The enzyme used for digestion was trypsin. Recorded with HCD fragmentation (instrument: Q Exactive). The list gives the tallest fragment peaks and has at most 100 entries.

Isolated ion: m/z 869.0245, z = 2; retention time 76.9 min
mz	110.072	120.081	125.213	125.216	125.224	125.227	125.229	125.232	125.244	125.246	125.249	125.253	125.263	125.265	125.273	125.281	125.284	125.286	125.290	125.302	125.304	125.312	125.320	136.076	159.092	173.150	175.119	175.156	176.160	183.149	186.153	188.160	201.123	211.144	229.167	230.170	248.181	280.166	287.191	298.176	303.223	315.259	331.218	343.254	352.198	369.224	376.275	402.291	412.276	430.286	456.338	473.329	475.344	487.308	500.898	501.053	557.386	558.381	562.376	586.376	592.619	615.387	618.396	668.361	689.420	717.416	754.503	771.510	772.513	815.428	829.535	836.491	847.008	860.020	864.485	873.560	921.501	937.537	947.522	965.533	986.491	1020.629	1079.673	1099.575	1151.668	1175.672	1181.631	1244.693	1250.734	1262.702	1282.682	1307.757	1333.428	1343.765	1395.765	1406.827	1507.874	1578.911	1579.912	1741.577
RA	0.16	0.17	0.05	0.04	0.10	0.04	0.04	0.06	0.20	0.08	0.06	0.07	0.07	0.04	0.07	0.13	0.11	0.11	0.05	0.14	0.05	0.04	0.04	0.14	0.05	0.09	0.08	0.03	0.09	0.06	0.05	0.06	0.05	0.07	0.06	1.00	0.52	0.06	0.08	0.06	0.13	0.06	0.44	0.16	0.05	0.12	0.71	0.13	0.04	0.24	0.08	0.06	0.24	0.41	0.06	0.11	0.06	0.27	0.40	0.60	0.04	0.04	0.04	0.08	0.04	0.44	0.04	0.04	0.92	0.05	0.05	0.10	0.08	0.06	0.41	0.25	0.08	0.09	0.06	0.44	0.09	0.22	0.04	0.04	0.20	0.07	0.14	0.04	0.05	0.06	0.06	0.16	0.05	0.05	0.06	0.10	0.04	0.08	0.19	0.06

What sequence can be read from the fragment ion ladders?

The precursor has m/z 869.0245 and charge 2+, which gives a neutral mass of 1736.034 Da.

In the y series, reading runs from the C-terminus and begins at water plus a proton (19.018):
y1 376.275: +357.257 = K(+229.16)
y2 475.344: +99.069 = V
y3 562.376: +87.032 = S
y5 772.513: +210.137 = possibly L/I + P
y6 873.560: +101.047 = T
y7 1020.629: +147.069 = F
y8 1151.668: +131.039 = M
y9 1250.734: +99.066 = V
y10 1307.757: +57.023 = G
y11 1406.827: +99.070 = V
Last y ion to whole peptide (MH+): 330.21 = T with the terminal +229.16

b-ion ladder, read starting at the N-terminus, from a single proton (1.007):
b1 331.218: +330.211 = T with the terminal +229.16
b2 430.286: +99.068 = V
b3 487.308: +57.022 = G
b4 586.376: +99.068 = V
b5 717.416: +131.040 = M
b6 864.485: +147.069 = F
b7 965.533: +101.048 = T
b9 1175.672: +210.139 = possibly L/I + P
b10 1262.702: +87.030 = S
From the last b ion up to MH+ less water: 456.33 = possibly K(+229.16) + V

Putting the steps together: (tmt)-TVGVMFT[gap 210.139]SVK(tmt). This is not a full sequence.

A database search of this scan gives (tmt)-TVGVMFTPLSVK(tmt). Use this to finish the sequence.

210.139 Da is PL, whose residues add up to 210.137.
Whole peptide: calculated 1736.031 Da, measured 1736.034.

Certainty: 99%
Peak assignments:
- imm F, 120.081
- int(PL-CO), 183.149
- int(LS), 201.123
- int(PL), 211.144
- cleaved tag, 230.170
- int(PLS-H2O), 280.166
- int(PLS), 298.176
- a(1), 303.223
- b(1), 331.218
- y(1), 376.275
- a(2), 402.291
- b(2)-H2O, 412.276
- b(2), 430.286
- y(2), 475.344
- b(3), 487.308
- a(4), 558.381
- y(3), 562.376
- b(4), 586.376
- a(5), 689.420
- b(5), 717.416
- y(5)-H2O, 754.503
- y(5), 772.513
- a(6), 836.491
- p-H2O^2, 860.020
- b(6), 864.485
- y(6), 873.560
- a(7), 937.537
- b(7)-H2O, 947.522
- b(7), 965.533
- y(7), 1020.629
- y(8), 1151.668
- b(9), 1175.672
- b(10)-H2O, 1244.693
- y(9), 1250.734
- b(10), 1262.702
- y(10), 1307.757
- b(11)-H2O, 1343.765
- y(11), 1406.827
Likely interfering peptide: (tmt)-LITPLFTGPAEPPR/2 at m/z 869.51, with y(1) 175.119, y(3) 369.224, b(2) 456.338, b(3) 557.386, y(11) 1181.631, y(12) 1282.682, y(13) 1395.765